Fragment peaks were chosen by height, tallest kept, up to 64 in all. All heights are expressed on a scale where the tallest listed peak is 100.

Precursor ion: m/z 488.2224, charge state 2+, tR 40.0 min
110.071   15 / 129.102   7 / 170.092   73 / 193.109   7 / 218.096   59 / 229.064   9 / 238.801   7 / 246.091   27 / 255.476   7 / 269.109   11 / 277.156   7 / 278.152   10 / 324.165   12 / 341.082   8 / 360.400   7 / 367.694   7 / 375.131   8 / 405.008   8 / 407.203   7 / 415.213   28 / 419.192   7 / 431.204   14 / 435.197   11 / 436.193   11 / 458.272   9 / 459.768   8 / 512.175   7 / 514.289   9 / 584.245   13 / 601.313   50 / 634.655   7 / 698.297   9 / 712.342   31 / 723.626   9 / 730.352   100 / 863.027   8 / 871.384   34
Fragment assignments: {"y2": 278.152, "y3": 415.213, "y4": 514.289, "y5": 601.313, "y6": 730.352, "y7++": 431.204, "b2": 246.091, "b3": 375.131, "b6": 698.297, "y1-H2O": 129.102, "y6-H2O": 712.342, "b2-NH3": 229.064, "a2": 218.096, "int HM": 269.109, "int SVH": 324.165, "imm. H": 110.071}
Peptide: NMESVHMK
Probability: 0.99
Mods: none | Monoisotopic mass: 974.4314 Da | From protein: Coatomer subunit delta (ARCN1, P48444) | Position in protein: 270-277 | Organism: Homo sapiens | Observed mass: 974.430 Da | Residues whose order the peaks leave open: M7-K8

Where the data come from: This one is from Homo sapiens. The method of fragmentation was HCD.